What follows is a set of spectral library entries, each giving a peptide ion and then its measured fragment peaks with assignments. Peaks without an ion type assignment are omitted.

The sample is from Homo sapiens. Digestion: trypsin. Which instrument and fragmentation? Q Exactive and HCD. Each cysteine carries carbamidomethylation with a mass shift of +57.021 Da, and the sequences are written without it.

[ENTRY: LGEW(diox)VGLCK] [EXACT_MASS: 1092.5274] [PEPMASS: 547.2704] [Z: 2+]
│ m/z │ интенсивность │ отнесение │
│ 300.157 │ 28 │ b3 │
│ 307.144 │ 54 │ y2 │
│ 420.229 │ 12 │ y3 │
│ 477.250 │ 91 │ y4 │
│ 576.319 │ 100 │ y5 │
│ 794.396 │ 14 │ y6 │
│ 905.418 │ 13 │ y7-18 │
│ 923.436 │ 15 │ y7 │
│ 962.443 │ 32 │ y8-18 │
│ 980.453 │ 61 │ y8 │
//
Match confidence: 0.90

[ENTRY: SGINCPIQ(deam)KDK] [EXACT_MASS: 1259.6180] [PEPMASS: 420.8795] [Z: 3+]
│ m/z │ интенсивность │ отнесение │
│ 228.135 │ 9 │ int. IN │
│ 240.135 │ 13 │ b3-18 │
│ 247.088 │ 8 │ int. NC-28 │
│ 258.144 │ 9 │ b3 │
│ 262.139 │ 12 │ y2 │
│ 275.081 │ 23 │ int. NC │
│ 365.212 │ 6 │ y6^2+ │
│ 390.241 │ 20 │ y3 │
│ 445.224 │ 20 │ y7^2+ │
│ 493.740 │ 17 │ y8-17^2+ │
│ 501.271 │ 10 │ y4-18 │
│ 502.249 │ 28 │ y8^2+ │
│ 519.280 │ 21 │ y4 │
│ 550.279 │ 14 │ y9-17^2+ │
│ 558.792 │ 8 │ y9^2+ │
│ 587.301 │ 16 │ y10^2+ │
│ 632.364 │ 11 │ y5 │
│ 711.405 │ 7 │ y6-18 │
│ 729.416 │ 100 │ y6 │
│ 889.441 │ 14 │ y7 │
│ 1003.491 │ 11 │ y8 │
//
Match confidence: 0.99

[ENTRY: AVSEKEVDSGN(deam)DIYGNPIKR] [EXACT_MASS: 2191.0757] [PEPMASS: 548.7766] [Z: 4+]
│ m/z │ интенсивность │ отнесение │
│ 189.087 │ 12 │ int. SE-28 │
│ 217.082 │ 12 │ int. SE │
│ 240.134 │ 9 │ b3-18 │
│ 257.180 │ 8 │ y4^2+ │
│ 258.145 │ 6 │ b3 │
│ 303.214 │ 7 │ y2 │
│ 342.710 │ 10 │ y6^2+ │
│ 345.178 │ 7 │ int. SEK │
│ 375.114 │ 10 │ int. DSGN(deam) │
│ 424.243 │ 44 │ y7^2+ │
│ 472.239 │ 7 │ int. KEVD │
│ 474.221 │ 20 │ int. SEKE │
│ 480.786 │ 23 │ y8^2+ │
│ 513.351 │ 52 │ y4 │
│ 538.299 │ 22 │ y9^2+ │
│ 595.811 │ 20 │ y10^2+ │
│ 602.641 │ 26 │ y16^3+ │
│ 624.326 │ 27 │ y11^2+ │
│ 627.397 │ 14 │ y5 │
│ 644.325 │ 10 │ b6 │
│ 667.395 │ 12 │ y6-17 │
│ 667.842 │ 29 │ y12^2+ │
│ 674.665 │ 65 │ y18^3+ │
│ 684.416 │ 89 │ y6 │
│ 716.347 │ 7 │ y13-18^2+ │
│ 725.354 │ 32 │ y13^2+ │
│ 774.887 │ 23 │ y14^2+ │
│ 839.410 │ 32 │ y15^2+ │
│ 847.480 │ 100 │ y7 │
│ 858.420 │ 8 │ b8 │
│ 903.461 │ 13 │ y16^2+ │
│ 1075.588 │ 9 │ y9 │
//
Match confidence: 0.99